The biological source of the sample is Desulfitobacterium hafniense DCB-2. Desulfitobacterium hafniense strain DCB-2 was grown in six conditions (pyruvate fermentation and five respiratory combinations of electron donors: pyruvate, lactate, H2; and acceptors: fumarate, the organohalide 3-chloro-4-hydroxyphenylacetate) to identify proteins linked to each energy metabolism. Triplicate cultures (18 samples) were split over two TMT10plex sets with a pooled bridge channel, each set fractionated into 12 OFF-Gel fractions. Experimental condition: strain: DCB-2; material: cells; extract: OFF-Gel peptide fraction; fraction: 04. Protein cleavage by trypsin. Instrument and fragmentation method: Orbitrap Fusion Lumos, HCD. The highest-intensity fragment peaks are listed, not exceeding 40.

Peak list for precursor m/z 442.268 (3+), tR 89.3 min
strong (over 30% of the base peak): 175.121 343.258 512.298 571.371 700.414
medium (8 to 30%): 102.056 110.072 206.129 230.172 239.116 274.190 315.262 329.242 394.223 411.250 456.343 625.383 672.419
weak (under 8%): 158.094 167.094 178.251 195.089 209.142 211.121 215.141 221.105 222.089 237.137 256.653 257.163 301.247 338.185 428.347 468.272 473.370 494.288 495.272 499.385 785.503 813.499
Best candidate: [TMT6plex]-LLDEITHVR (prob. 0.99)
PTMs: a TMT 6/10/11-plex tag on the N-terminus | Formula: C56[13C]4H102N15[15N]O17 | Matched intensity: 92% | Organism: Desulfitobacterium hafniense | Order not shown by the fragments: none
Peaks accounted for: y1 at 175.121 | y2 at 274.190 | y3 at 411.250 | y3^2+ at 206.129 | y4 at 512.298 | y4^2+ at 256.653 | y5 at 625.383 | b1 at 343.258 | b2 at 456.343 | b3 at 571.371 | b4 at 700.414 | b5 at 813.499 | y1-17 at 158.094 | y2-17 at 257.163 | y3-17 at 394.223 | y4-18 at 494.288 | y4-17 at 495.272 | a1 at 315.262 | a2 at 428.347 | a4 at 672.419 | a5 at 785.503 | internal HV-28 at 209.142 | internal TH-28 at 211.121 | internal IT at 215.141 | internal TH-18 at 221.105 | internal HV at 237.137 | internal TH at 239.116 | internal THV at 338.185 | Imm-E at 102.056 | Imm-H at 110.072 | cleaved tag at 230.172